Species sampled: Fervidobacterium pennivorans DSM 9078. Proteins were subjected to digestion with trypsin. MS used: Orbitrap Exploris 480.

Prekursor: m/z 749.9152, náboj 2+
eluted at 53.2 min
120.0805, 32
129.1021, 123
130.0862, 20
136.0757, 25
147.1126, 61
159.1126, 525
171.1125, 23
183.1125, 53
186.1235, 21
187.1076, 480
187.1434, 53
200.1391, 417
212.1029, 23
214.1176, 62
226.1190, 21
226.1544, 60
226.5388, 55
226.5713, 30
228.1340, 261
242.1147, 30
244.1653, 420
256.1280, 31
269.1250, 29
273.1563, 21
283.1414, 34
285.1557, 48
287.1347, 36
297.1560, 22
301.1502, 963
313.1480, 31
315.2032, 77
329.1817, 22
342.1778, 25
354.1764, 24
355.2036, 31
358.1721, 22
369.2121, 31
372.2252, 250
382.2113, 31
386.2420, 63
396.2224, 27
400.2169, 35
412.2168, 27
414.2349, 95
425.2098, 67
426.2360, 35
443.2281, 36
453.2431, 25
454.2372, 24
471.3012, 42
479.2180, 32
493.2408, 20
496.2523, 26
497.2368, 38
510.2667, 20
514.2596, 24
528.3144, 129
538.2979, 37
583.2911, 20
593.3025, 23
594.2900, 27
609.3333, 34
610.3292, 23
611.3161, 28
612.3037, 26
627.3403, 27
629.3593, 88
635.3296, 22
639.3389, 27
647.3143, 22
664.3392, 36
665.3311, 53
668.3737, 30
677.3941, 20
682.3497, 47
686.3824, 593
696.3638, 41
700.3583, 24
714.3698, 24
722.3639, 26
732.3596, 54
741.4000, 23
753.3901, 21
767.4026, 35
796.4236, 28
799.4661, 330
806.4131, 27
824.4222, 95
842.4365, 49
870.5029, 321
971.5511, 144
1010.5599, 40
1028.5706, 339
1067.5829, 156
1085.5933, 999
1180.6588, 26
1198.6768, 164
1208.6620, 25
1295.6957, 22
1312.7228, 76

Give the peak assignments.
y1 +K (147.1126), y2 +P (244.1653), y3 +A (315.2032), y4 +G (372.2252), y6 +GV (528.3144), y7 +T (629.3593), y8 +G (686.3824), y9 +I (799.4661), y10 +A (870.5029), y11 +T (971.5511), y12 +G (1028.5706), y13 +G (1085.5933), y14 +L (1198.6768), y15 +N (1312.7228), b2 +SV (187.1076), b3 +N (301.1502), b4 +L (414.2349), b8 (700.3583), y1-H2O (129.1021), y1-NH3 (130.0862), y2-H2O (226.1544), y8-H2O (668.3737), y12-H2O (1010.5599), y13-H2O (1067.5829), y14-H2O (1180.6588), y15-NH3 (1295.6957), b3-H2O (283.1414), b4-H2O (396.2224), b5-H2O (453.2431), b6-H2O (510.2667), b7-H2O (611.3161), b7-NH3 (612.3037), b8-H2O (682.3497), b9-NH3 (796.4236), a2 (159.1126), a3 (273.1563), a4 (386.2420), precursor-NH3++ (741.4000), internal LG (171.1125), internal VN-CO (186.1235), internal NL-CO (200.1391), internal VN (214.1176), internal GAP (226.1190), internal NL (228.1340), internal NLG (285.1557), internal GGTA (287.1347), internal LGGT (329.1817), internal NLGG (342.1778)

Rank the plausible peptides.
SVNLGGTAIGTGVGAPK (0.99)

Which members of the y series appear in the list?
y1, y2, y3, y4, y6, y7, y8, y9, y10, y11, y12, y13, y14 and y15.

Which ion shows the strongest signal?
m/z 1085.5933 is identified as y13, representing the last 13 residues (GGTAIGTGVGAPK), charge 1+.

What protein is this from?
Aspartate ammonia-lyase (Ferpe_0281, H9UA79), residues 225 to 241.